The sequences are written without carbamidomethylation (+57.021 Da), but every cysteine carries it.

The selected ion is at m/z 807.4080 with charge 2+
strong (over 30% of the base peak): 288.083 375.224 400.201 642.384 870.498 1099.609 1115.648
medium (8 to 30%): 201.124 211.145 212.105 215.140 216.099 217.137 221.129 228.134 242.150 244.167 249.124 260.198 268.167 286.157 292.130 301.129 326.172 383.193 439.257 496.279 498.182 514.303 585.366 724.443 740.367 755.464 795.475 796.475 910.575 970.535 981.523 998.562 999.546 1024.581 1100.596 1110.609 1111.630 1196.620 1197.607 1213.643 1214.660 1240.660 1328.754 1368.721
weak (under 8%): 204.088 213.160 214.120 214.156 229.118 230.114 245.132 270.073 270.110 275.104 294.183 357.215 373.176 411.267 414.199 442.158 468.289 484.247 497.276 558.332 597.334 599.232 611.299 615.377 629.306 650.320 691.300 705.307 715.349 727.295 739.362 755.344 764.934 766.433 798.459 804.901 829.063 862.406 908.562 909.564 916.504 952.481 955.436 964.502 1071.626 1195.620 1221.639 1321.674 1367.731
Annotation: {"260.198": "y2 +IK", "375.224": "y3 +D", "585.366": "y5 +PI", "642.384": "y6 +G", "755.464": "y7 +L", "870.498": "y8 +D", "998.562": "y9 +Q", "1099.609": "y10 +T", "1213.643": "y11 +N", "288.083": "b3 +DGD", "357.215": "y3-H2O", "981.523": "y9-NH3", "1195.620": "y11-H2O", "1196.620": "y11-NH3", "270.073": "b3-H2O", "498.182": "b5-NH3", "599.232": "b6-NH3", "727.295": "b7-NH3", "268.167": "internal LGP", "326.172": "internal PID", "383.193": "internal DLGP", "414.199": "internal QDLG", "439.257": "internal PIDI"}
Matches:
* DGDLNTQDLGPIDIK [99%]
PTMs: none
Chemical formula: C68H112N18O27
Matched intensity: 38%
Bonds covered: 10 of 14
Precursor neutral mass: 1612.801 Da
Residues whose order the peaks leave open: D1-D3, P11-I12, I14-K15

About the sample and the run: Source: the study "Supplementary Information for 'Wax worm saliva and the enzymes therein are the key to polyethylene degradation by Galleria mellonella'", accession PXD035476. This one is from Galleria mellonella. Recorded for this sample: material: saliva; time: larva; medium: beeswax. Protein cleavage by trypsin. The mass spectrometer used for acquisition was Q Exactive HF.